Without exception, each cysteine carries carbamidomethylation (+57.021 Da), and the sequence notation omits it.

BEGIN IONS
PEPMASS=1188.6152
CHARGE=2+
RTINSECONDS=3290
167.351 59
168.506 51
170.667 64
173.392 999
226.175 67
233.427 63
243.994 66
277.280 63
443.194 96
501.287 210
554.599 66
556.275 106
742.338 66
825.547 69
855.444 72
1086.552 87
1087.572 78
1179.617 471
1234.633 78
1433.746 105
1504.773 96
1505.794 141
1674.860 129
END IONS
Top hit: QPSFLEGLASLFTQDQLPAWK, very likely
Modified residues: none
Chemical formula: C111H166N26O32
Calculated monoisotopic mass: 2375.2161 Da
Error: -0.1 ppm
Bonds covered: 5 of 20
Measured neutral mass: 2375.216 Da
Peak annotations: 443.194 -> b4-NH3; 501.287 -> y4; 556.275 -> b5-NH3; 742.338 -> b7-NH3; 1086.552 -> y9; 1179.617 -> p-H2O 2+; 1433.746 -> y12; 1504.773 -> y13; 1674.860 -> y15

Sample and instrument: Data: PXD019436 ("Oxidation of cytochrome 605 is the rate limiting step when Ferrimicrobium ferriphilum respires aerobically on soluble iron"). The sample under study is from Ferrimicrobium acidiphilum DSM 19497. Sample conditions: run type: fraction series; strain: DSM 19497; material: cells; fraction: basic reverse phase fraction 08. Enzymatic digestion was performed using trypsin. Spectra from Orbitrap Fusion, fragmentation method HCD.